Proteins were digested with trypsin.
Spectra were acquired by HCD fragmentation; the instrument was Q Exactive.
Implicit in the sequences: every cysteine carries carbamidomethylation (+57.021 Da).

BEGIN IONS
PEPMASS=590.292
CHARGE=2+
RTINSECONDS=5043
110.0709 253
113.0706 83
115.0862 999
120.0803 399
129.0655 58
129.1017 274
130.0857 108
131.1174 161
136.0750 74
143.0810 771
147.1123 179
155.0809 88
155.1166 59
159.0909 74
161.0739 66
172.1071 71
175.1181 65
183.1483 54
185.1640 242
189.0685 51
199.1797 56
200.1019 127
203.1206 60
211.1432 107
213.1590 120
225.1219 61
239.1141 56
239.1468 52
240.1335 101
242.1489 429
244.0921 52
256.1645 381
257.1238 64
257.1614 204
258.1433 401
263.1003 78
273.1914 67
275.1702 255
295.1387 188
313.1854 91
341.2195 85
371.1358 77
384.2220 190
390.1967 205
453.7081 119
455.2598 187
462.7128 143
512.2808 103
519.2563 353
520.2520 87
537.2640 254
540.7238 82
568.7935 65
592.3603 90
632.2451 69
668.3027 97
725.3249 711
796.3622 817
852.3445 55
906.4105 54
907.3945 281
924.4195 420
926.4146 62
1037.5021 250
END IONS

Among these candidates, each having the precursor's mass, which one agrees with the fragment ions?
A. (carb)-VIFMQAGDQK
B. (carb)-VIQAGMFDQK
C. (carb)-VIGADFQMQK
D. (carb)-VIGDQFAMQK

The answer is (carb)-VIQAGMFDQK, option B. b and y ions matched to peaks: 9 for A, 16 for B, 11 for C and 9 for D.

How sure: 85%
Peak assignments: 115.09 = a1+, 120.08 = immonium F, 129.07 = AG internal, 129.10 = y1-H2O+, 130.09 = y1-NH3+, 143.08 = b1+, 147.11 = y1+, 161.07 = GM-CO internal, 172.11 = QA-CO internal, 189.07 = GM internal, 200.10 = QA internal, 242.15 = IQ internal, 244.09 = DQ internal, 256.16 = b2+, 257.12 = QAG internal, 257.16 = y2-H2O+, 258.14 = y2-NH3+, 263.10 = FD internal, 275.17 = y2+, 313.19 = IQA internal, 384.22 = b3+, 390.20 = y3+, 453.71 = y8-H2O++, 455.26 = b4+, 462.71 = y8++, 512.28 = b5+, 519.26 = y9++, 537.26 = y4+, 668.30 = y5+, 725.32 = y6+, 796.36 = y7+, 906.41 = y8-H2O+, 907.39 = y8-NH3+, 924.42 = y8+, 1037.50 = y9+